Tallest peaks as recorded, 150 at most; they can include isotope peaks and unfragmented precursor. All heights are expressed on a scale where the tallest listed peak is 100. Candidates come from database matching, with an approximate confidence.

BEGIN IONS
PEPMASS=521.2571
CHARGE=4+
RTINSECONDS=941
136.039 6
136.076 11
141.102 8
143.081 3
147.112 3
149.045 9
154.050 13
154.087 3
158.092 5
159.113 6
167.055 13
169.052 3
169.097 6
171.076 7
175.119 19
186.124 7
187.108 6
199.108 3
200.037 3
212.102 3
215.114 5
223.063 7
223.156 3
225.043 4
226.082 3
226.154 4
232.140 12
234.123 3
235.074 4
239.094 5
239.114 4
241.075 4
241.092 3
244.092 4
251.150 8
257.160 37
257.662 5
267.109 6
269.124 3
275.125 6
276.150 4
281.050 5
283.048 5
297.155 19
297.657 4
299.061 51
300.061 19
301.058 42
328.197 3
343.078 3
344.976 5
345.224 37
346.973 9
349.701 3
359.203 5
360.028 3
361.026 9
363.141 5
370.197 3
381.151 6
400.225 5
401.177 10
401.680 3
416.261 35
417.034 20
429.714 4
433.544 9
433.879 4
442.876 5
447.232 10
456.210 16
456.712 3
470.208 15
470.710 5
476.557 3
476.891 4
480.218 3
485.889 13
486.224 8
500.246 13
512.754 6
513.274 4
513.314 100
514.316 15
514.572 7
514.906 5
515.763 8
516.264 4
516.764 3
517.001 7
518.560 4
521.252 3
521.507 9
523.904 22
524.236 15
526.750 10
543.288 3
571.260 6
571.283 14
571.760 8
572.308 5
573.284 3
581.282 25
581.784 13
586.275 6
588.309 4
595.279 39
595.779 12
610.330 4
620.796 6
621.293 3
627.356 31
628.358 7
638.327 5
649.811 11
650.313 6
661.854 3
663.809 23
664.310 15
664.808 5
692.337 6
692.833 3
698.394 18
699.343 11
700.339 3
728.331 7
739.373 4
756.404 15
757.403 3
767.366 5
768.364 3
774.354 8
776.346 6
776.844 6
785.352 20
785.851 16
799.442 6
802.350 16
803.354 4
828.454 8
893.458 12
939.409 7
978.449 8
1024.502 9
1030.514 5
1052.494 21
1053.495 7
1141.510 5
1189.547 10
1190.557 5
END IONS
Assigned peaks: 175.119 y1, 232.140 y2, 345.224 y3, 416.261 y4, 513.314 y5, 257.160 y5²⁺, 627.356 y6, 756.404 y7, 893.458 y8, 447.232 y8²⁺, 1030.514 y9, 515.763 y9²⁺, 572.308 y10²⁺, 692.337 y12²⁺, 401.177 b3, 500.246 b4, 571.283 b5, 699.343 b6, 802.350 b7, 939.409 b8, 470.208 b8²⁺, 1052.494 b9, 526.750 b9²⁺, 1189.547 b10, 595.279 b10²⁺, 663.809 b11²⁺, 442.876 b11³⁺, 728.331 b12²⁺, 485.889 b12³⁺, 785.352 b13²⁺, 523.904 b13³⁺, 158.092 y1-NH3, 215.114 y2-NH3, 328.197 y3-NH3, 610.330 y6-NH3, 739.373 y7-NH3, 269.124 b2-NH3, 586.275 b10-H2O²⁺, 776.346 b13-H2O²⁺, 776.844 b13-NH3²⁺, 543.288 a5, 774.354 a7, 1024.502 a9, 517.001 precursor-NH3⁴⁺, 521.252 precursor⁴⁺, 141.102 PA-CO internal, 169.097 PA internal, 212.102 NP internal, 223.156 HL-CO internal, 226.082 EN-H2O internal, 239.114 HE-CO internal, 241.075 CH internal, 244.092 EN internal, 251.150 HL internal, 267.109 HE internal, 275.125 HH internal, 363.141 HEN-H2O internal, 381.151 HEN internal, 257.662 y5²⁺ 13C, 470.710 b8²⁺ 13C, 486.224 b12³⁺ 13C, 514.316 y5 13C, 516.264 y9²⁺ 13C, 516.764 y9²⁺ 13C2, 524.236 b13³⁺ 13C, 595.779 b10²⁺ 13C, 628.358 y6 13C, 664.310 b11²⁺ 13C, 664.808 b11²⁺ 13C2, 692.833 y12²⁺ 13C, 757.403 y7 13C, 785.851 b13²⁺ 13C, 803.354 b7 13C, 1053.495 b9 13C, 1190.557 b10 13C
Interpretation: ERDVAQCHLHHENPALGR
Est. probability: 0.98
Modified residues: none; Elemental formula: C86H136N32O27S; Error: +0.9 ppm; Bond coverage: 15 of 17; Taxon: Mus musculus; Measured neutral mass: 2080.999 Da; Residues the ladder does not order: E1-D3

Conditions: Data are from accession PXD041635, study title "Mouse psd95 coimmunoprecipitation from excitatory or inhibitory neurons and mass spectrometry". Sample: Mus musculus. Sample conditions: genotype: PSD95-GFP knock-in, Cre in CaMKII excitatory neurons; neuron type: excitatory; extract: GFP nanobody pull-down of PSD95 complexes. The proteins underwent trypsin digestion. Fragmentation: HCD; instrument: LTQ.